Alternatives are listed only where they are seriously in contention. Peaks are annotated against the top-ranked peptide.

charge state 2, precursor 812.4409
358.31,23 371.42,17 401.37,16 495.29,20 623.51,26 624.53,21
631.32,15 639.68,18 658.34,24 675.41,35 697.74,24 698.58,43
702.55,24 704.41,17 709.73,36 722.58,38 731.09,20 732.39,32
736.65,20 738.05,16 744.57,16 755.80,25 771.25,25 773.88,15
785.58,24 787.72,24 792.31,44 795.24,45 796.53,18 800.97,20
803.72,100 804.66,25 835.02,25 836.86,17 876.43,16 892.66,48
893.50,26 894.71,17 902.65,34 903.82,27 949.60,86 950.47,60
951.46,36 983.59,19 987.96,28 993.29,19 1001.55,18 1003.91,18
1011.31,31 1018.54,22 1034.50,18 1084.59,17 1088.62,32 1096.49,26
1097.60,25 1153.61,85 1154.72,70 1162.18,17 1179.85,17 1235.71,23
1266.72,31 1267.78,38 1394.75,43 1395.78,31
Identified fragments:
623.51 → y5
722.58 → y6
892.66 → y8
949.60 → y9
1096.49 → y10
1153.61 → y11
1266.72 → y12
1394.75 → y13
358.31 → b3
675.41 → b6
732.39 → b7
902.65 → b9
1001.55 → b10
1088.62 → b11
1235.71 → b12
658.34 → b6-NH3
983.59 → b10-H2O
704.41 → y6-H2O or a7
803.72 → precursor-H2O^2
893.50 → y8 M+1
950.47 → y9 M+1
1154.72 → y11 M+1
1395.78 → y13 M+1
First choice: TQQLGFGGIVSFEIK
Est. probability: 99%
Monoisotopic mass: 1622.8668 Da
Mass error: +0.3 ppm
Explained intensity: 49%
Cleavages seen: 10 of 14
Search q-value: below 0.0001
Neutral mass: 1622.867 Da
Order not shown by the fragments: T1-Q2, G8-I9, E13-K15

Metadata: Species in the dataset: Bathymodiolus thermophilus and Bathymodiolus azoricus. Recorded for this sample: material: gill tissue. The peptides result from digestion with trypsin. MS2 resolution: low (0.5 m/z tolerance).